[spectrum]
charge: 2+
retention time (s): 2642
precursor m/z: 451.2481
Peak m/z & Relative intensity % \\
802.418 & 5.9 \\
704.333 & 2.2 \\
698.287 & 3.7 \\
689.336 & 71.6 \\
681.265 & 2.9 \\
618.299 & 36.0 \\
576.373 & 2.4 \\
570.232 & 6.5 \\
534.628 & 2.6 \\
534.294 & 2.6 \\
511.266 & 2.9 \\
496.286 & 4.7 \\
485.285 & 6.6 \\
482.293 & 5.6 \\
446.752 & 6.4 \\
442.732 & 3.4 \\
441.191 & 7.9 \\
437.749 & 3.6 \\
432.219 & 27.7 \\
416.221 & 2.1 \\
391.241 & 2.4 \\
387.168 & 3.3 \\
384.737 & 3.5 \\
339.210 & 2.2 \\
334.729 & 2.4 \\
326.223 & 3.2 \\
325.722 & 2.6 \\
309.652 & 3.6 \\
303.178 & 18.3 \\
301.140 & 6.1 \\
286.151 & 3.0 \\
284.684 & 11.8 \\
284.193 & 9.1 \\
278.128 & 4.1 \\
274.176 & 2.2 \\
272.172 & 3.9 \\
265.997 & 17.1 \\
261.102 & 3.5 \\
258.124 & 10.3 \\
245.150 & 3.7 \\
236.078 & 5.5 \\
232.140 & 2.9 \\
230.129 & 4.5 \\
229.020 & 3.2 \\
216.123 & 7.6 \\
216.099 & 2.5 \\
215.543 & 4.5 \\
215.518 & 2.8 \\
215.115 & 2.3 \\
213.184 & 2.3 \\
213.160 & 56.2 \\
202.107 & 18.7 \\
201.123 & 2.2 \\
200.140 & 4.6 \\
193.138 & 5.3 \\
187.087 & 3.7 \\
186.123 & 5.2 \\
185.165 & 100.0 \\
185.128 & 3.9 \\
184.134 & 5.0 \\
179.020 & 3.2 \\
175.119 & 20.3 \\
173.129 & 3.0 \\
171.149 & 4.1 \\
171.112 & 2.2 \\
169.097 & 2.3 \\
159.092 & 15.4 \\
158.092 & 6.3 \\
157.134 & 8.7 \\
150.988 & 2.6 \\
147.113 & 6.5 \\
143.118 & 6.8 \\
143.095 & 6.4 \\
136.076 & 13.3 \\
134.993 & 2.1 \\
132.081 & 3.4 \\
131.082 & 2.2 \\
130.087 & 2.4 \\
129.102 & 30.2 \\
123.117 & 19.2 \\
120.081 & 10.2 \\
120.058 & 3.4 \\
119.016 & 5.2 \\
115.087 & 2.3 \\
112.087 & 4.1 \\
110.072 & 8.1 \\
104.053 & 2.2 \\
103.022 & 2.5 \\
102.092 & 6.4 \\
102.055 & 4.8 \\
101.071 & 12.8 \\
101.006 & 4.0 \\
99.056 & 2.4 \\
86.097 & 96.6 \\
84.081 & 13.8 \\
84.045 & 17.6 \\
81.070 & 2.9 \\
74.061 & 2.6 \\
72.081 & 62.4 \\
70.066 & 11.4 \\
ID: VLAWEAGR (confidence 99%)
Mods: none
Molecular formula: C41H64N12O11
Calculated monoisotopic mass: 900.4818 Da
Precursor mass error: -0.1 ppm
Bonds covered: 7 of 7
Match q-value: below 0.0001
Observed mass: 900.482 Da
Peak identities:
mz,ion
72.081,immonium V
84.045,immonium E-H2O
86.097,immonium L/I
102.055,immonium E
112.087,immonium R-NH3
157.134,internal LA-CO
158.092,y1-NH3
159.092,immonium W
175.119,y1
185.128,internal LA
185.165,a2
213.160,b2
215.115,y2-NH3
230.129,internal AW-CO
232.140,y2
258.124,internal AW
286.151,y3-NH3
301.140,y5-NH3++
303.178,y3
309.652,y5++
387.168,internal AWE
432.219,y4
442.732,prec-NH3++
618.299,y5
689.336,y6
802.418,y7

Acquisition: Species sampled: Ectocarpus siliculosus. Conditions of this sample: strain: Ec32; material: histones from isolated nuclei; extract: acid-extracted histones, SDS-PAGE gel band, protease digest. Proteolysis was carried out with trypsin. The mass spectrometer used was Q Exactive HF-X, with HCD as the fragmentation method.